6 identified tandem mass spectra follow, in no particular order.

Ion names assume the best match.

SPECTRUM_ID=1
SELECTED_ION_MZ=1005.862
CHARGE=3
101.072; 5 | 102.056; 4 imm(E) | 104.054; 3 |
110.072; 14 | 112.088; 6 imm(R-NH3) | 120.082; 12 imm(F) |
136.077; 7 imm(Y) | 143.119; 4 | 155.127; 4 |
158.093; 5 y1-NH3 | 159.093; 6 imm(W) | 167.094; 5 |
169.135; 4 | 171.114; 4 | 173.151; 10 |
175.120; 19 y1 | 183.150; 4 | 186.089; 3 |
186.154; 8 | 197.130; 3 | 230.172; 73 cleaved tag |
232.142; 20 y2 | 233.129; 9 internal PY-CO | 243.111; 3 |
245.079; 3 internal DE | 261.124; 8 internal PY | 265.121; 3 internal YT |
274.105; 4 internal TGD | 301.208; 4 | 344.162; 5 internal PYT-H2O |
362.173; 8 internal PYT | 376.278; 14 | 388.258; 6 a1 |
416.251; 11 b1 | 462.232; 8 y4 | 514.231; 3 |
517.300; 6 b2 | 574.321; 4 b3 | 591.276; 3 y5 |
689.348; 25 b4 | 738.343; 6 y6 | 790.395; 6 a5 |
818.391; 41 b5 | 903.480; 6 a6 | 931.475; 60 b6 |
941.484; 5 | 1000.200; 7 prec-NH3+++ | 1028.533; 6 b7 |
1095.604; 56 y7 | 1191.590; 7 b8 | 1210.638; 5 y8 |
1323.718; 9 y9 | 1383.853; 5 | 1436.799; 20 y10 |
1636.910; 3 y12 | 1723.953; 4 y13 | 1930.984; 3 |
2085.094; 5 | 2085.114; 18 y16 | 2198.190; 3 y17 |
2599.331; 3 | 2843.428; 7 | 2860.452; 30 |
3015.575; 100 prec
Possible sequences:
* (+229.16)-WTGDELPYTSTVIIDK(+229.16)FETEGR (prob. 0.99)
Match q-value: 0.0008; From protein: GTPase Era (era, Q0K8N4); Neutral mass: 3014.564 Da

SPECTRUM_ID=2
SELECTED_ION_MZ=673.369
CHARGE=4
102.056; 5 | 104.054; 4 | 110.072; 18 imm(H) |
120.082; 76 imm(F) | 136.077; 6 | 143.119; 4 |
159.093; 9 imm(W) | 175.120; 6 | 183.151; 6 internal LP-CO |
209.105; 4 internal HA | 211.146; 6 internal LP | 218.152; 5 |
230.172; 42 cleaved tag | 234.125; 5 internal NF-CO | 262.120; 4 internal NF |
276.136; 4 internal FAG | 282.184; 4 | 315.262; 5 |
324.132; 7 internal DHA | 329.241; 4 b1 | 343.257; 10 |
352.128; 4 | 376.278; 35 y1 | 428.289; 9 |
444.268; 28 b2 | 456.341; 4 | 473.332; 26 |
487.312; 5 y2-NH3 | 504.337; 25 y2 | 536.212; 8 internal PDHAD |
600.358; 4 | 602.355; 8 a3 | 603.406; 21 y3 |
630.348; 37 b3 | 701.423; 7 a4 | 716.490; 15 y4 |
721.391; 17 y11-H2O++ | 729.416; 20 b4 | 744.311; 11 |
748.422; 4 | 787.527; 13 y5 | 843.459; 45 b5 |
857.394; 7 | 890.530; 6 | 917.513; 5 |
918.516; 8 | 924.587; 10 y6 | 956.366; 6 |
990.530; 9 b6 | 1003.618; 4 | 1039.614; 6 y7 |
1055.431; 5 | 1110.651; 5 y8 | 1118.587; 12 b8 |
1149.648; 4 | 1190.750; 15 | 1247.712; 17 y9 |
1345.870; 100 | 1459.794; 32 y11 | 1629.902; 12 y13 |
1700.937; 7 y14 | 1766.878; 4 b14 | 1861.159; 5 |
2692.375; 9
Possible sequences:
* (+229.16)-VDWVNFAGLPDHADHALVQK(+229.16) (prob. 0.99)
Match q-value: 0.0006; From protein: Aminotransferase class I/II-fold pyridoxal phosphate-dependent enzyme (metY2, Q0JZ13); Neutral mass: 2689.447 Da

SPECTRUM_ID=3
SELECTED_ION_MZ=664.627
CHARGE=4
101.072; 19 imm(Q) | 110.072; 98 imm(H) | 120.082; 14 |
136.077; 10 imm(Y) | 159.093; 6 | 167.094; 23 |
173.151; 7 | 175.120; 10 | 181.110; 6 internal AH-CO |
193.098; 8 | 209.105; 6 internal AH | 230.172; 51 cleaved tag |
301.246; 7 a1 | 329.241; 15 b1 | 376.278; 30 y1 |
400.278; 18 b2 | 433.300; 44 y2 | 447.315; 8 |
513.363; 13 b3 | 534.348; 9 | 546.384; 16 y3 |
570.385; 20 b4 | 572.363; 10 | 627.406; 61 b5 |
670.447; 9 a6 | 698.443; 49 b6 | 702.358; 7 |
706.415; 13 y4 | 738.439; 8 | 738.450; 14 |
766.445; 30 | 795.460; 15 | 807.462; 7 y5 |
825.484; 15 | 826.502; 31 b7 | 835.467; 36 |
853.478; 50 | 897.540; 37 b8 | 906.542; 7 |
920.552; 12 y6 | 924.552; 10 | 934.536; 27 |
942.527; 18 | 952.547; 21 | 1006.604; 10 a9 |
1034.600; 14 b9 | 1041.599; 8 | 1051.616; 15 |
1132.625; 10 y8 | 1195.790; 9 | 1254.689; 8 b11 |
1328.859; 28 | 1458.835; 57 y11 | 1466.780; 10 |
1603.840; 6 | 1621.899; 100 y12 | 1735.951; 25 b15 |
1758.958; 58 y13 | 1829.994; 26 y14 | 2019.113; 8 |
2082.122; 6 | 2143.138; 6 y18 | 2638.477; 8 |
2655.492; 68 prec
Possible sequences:
* (+229.16)-VALGGAQAHYGIRPDLTC(+57.02)LGK(+229.16) (prob. 0.99)
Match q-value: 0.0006; From protein: Glutamate-1-semialdehyde 2,1-aminomutase (hemL, Q0KDN9); Neutral mass: 2654.479 Da

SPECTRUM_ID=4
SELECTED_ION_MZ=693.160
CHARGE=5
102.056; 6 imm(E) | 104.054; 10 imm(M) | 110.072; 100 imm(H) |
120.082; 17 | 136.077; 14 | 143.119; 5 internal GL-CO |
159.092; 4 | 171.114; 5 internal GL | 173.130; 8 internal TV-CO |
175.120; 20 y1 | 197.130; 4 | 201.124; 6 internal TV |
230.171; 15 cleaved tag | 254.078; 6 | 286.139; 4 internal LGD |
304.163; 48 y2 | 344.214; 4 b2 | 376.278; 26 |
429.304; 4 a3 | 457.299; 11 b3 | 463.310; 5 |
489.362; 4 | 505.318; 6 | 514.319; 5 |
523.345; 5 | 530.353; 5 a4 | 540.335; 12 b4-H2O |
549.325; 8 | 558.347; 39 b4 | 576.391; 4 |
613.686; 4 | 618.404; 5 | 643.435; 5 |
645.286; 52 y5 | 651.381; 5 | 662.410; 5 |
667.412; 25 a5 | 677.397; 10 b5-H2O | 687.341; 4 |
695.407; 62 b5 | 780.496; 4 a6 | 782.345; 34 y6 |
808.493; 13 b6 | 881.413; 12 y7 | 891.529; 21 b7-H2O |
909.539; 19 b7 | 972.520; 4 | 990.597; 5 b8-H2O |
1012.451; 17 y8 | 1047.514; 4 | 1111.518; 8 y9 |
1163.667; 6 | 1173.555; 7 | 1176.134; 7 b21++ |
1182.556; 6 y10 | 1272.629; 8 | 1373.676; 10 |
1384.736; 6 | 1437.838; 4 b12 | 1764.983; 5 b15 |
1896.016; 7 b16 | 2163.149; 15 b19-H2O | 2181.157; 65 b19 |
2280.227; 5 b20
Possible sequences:
* (+229.16)-GGLTHLTVATTRPETMLGDVAVMVHPEDER (prob. 0.99)
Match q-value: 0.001; From protein: Valine--tRNA ligase (valS, Q0K841); Neutral mass: 3460.764 Da

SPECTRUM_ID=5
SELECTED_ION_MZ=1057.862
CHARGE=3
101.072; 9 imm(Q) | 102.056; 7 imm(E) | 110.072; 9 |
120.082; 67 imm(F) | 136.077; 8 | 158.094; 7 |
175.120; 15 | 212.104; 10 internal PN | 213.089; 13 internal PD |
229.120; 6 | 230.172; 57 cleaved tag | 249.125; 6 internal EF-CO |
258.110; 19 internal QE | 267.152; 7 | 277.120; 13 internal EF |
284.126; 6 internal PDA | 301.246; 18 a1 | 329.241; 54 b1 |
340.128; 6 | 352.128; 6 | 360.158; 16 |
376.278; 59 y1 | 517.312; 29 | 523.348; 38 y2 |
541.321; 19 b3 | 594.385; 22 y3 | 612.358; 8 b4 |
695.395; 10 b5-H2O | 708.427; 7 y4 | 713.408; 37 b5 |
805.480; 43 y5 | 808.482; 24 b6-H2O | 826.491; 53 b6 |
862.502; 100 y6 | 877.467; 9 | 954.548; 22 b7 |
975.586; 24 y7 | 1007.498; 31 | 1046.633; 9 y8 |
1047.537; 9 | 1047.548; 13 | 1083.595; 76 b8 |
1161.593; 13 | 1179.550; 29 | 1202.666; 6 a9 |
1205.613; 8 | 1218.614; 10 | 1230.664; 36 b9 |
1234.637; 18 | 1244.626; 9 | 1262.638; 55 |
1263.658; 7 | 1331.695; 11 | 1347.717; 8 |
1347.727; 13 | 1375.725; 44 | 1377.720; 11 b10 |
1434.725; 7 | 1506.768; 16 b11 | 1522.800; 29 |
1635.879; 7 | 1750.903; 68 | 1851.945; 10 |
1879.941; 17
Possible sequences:
* (+229.16)-VPDATLQEFFETEGNGC(+57.02)ALGPNAFK(+229.16) picked at isotope +1 (prob. 0.90)
Neutral mass: 3170.564 Da (M+1 peak)

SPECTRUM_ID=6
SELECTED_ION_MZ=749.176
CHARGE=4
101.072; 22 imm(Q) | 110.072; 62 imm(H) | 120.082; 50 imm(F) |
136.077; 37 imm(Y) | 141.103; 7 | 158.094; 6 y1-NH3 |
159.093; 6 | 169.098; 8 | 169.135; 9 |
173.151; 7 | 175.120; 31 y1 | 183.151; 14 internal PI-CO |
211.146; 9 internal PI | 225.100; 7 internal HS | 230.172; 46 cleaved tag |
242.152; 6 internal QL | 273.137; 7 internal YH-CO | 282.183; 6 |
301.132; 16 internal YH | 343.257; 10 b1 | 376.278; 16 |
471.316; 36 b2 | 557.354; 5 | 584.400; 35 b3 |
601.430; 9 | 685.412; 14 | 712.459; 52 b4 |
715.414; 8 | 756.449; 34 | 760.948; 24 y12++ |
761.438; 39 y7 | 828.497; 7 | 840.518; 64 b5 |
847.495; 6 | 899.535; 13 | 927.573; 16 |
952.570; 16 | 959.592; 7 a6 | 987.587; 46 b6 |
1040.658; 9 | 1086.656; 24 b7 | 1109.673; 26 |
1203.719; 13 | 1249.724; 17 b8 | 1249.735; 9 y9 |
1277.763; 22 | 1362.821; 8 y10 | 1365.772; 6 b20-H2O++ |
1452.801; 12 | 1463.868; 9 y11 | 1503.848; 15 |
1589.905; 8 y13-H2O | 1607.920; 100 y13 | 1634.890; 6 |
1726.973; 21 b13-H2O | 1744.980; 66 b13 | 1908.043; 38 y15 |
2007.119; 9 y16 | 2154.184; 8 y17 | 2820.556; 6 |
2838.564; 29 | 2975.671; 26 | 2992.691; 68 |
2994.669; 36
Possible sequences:
* (+229.16)-LQLQQFVYHSGTLMK(+229.16)PIYAAAR (prob. 0.99)
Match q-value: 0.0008; From protein: Malic enzyme (NAD-binding) (maeA, Q0K6Z3); Neutral mass: 2992.675 Da

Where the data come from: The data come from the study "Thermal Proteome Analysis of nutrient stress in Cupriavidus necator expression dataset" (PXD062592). Species sampled: Cupriavidus necator H16. The sample was digested using trypsin. MS/MS acquired on Q Exactive. Multiply charged fragments may be listed at their singly charged m/z, since the data were charge-deconvoluted.